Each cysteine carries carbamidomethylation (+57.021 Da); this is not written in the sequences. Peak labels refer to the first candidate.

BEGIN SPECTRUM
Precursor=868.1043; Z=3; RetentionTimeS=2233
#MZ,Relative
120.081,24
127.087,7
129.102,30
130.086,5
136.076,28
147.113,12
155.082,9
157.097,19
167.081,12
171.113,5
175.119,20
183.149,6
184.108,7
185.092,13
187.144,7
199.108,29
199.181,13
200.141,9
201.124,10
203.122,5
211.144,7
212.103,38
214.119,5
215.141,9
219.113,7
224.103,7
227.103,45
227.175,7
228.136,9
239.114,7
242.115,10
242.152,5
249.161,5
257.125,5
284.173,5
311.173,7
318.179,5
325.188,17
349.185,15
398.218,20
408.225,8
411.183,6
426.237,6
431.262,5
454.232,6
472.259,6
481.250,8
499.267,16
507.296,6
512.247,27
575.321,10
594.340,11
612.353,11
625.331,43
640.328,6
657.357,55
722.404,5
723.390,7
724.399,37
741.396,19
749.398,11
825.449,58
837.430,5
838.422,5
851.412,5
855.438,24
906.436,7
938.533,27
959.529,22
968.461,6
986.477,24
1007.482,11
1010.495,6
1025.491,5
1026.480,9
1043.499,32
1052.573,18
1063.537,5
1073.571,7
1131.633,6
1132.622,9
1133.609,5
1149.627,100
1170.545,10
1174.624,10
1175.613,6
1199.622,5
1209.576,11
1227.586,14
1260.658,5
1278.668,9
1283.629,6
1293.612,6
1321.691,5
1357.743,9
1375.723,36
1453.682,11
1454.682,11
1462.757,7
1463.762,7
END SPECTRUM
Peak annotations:
y1 +R 175.119
y3 +SS 349.185
y4 +Y 512.247
y5 +L 625.331
y6 +V 724.399
y7 +T 825.449
y8 +L 938.533
y9 +N 1052.573
y10 +P 1149.627
y10^2+ 575.321
y11 +E 1278.668
y12 +P 1375.723
y13 +S 1462.757
b3 +FLH 398.218
b4 +T 499.267
b5 +L 612.353
b6 +E 741.396
b7 +N 855.438
b8 +M 986.477
b9 +G 1043.499
b11 +PS 1227.586
b13 +PE 1453.682
y11-H2O 1260.658
b5-H2O 594.340
b6-H2O 723.390
b7-H2O 837.430
b8-H2O 968.461
b9-H2O 1025.491
b9-NH3 1026.480
b11-H2O 1209.576
GP-CO internal 127.087
GP internal 155.082
PS-CO internal 157.097
PS-H2O internal 167.081
PN-CO internal 184.108
PS internal 185.092
TL-CO internal 187.144
PE-CO internal 199.108
NL-CO internal 200.141
TV internal 201.124
PN internal 212.103
TL internal 215.141
GPS-H2O internal 224.103
PE internal 227.103
NL internal 228.136
HT internal 239.114
GPS internal 242.115
PNL internal 325.188
PNLT internal 426.237
EPNL internal 454.232
imm. F 120.081
imm. Y 136.076
b13 13C 1454.682
y13 13C 1463.762
Interpretation: FLHTLENMGPSPEPNLTVLYSSR [99%]
Molecular formula: C116H180N30O36S
Calculated mass: 2601.2897 Da
Share of listed intensity explained: 71%
Cleavages seen: 19 of 22
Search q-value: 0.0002

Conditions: Proteins were digested with trypsin. Acquisition details: instrument Q Exactive HF, fragmentation HCD.